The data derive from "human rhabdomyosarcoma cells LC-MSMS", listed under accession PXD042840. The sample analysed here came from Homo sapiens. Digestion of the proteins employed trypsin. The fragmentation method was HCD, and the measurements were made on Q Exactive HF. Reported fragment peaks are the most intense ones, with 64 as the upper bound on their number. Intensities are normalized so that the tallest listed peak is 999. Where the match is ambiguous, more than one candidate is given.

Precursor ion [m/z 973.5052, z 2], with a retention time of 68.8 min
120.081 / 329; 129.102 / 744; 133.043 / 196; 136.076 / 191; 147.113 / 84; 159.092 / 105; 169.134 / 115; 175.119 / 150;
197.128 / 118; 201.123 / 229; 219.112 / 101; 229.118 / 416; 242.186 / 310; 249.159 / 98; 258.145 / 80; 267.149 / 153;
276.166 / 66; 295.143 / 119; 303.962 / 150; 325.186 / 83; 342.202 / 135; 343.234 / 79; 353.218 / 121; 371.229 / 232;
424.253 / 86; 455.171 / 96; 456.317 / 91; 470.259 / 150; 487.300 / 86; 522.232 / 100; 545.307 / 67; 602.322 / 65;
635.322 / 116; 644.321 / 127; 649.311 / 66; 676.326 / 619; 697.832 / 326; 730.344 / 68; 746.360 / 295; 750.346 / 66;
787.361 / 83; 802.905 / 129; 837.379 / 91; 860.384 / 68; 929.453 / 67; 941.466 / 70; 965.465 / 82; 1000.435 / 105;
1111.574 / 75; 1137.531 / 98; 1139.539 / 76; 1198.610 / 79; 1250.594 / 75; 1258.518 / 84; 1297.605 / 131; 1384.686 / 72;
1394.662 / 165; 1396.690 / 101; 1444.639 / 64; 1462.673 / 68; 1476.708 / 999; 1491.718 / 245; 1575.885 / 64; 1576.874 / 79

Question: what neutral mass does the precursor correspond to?
1944.996 Da, which is the difference m/z − 1.00728 multiplied by 2.

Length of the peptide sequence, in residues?
Its length is 16 residues.

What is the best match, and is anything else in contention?
1) DILKPEIMEEIVMETR | confident

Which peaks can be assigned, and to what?
175.119 = y(1), 276.166 = y(2), 635.322 = y(5), 1137.531 = y(9), 1476.708 = y(12), 802.905 = y(13)^2, 229.118 = b(2), 342.202 = b(3), 1198.610 = b(10), 730.344 = y(12)-NH3^2, 201.123 = a(2)

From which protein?
Exosome complex component RRP4 (EXOSC2, Q13868), residues 270 to 285.

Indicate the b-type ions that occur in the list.
b2, b3 and b10.